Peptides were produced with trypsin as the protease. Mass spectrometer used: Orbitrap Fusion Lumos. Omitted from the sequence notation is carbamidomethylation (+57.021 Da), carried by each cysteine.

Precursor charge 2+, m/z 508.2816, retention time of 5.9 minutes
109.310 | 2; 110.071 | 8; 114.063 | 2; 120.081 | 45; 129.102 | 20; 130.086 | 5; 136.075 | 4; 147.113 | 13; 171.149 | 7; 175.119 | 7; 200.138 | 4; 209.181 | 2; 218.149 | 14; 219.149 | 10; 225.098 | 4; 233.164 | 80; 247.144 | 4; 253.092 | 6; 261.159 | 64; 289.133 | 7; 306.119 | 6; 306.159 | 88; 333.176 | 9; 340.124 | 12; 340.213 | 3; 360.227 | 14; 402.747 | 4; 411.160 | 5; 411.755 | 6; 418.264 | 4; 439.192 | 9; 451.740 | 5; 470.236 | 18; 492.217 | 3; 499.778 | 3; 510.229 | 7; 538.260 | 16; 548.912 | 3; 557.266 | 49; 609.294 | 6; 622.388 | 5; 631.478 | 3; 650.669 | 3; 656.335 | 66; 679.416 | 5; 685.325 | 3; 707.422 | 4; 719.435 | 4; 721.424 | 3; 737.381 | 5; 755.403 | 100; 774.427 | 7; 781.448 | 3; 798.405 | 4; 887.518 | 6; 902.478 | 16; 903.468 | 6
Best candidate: LFVVSHDAK, probability 99%
Modified residues: none
Share of listed intensity explained: 71%
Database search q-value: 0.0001
Order taken from the database: none
Fragment assignments:
109.310 | 2 "unassigned"; 110.071 | 8 "imm H"; 114.063 | 2 "unassigned"; 120.081 | 45 "imm F"; 129.102 | 20 "y1-H2O"; 130.086 | 5 "y1-NH3"; 136.075 | 4 "unassigned"; 147.113 | 13 "y1"; 171.149 | 7 "unassigned"; 175.119 | 7 "unassigned"; 200.138 | 4 "y2-H2O"; 209.181 | 2 "unassigned"; 218.149 | 14 "y2"; 219.149 | 10 "internal FV-CO"; 225.098 | 4 "internal SH"; 233.164 | 80 "a2"; 247.144 | 4 "internal FV"; 253.092 | 6 "internal HD"; 261.159 | 64 "b2"; 289.133 | 7 "unassigned"; 306.119 | 6 "unassigned"; 306.159 | 88 "unassigned"; 333.176 | 9 "y3"; 340.124 | 12 "internal SHD"; 340.213 | 3 "unassigned"; 360.227 | 14 "b3"; 402.747 | 4 "unassigned"; 411.160 | 5 "internal SHDA"; 411.755 | 6 "unassigned"; 418.264 | 4 "unassigned"; 439.192 | 9 "internal VSHD"; 451.740 | 5 "y8²⁺"; 470.236 | 18 "y4"; 492.217 | 3 "unassigned"; 499.778 | 3 "unassigned"; 510.229 | 7 "unassigned"; 538.260 | 16 "unassigned"; 548.912 | 3 "unassigned"; 557.266 | 49 "y5"; 609.294 | 6 "unassigned"; 622.388 | 5 "unassigned"; 631.478 | 3 "unassigned"; 650.669 | 3 "unassigned"; 656.335 | 66 "y6"; 679.416 | 5 "unassigned"; 685.325 | 3 "unassigned"; 707.422 | 4 "unassigned"; 719.435 | 4 "unassigned"; 721.424 | 3 "unassigned"; 737.381 | 5 "unassigned"; 755.403 | 100 "y7"; 774.427 | 7 "unassigned"; 781.448 | 3 "unassigned"; 798.405 | 4 "b7"; 887.518 | 6 "unassigned"; 902.478 | 16 "y8"; 903.468 | 6 "unassigned"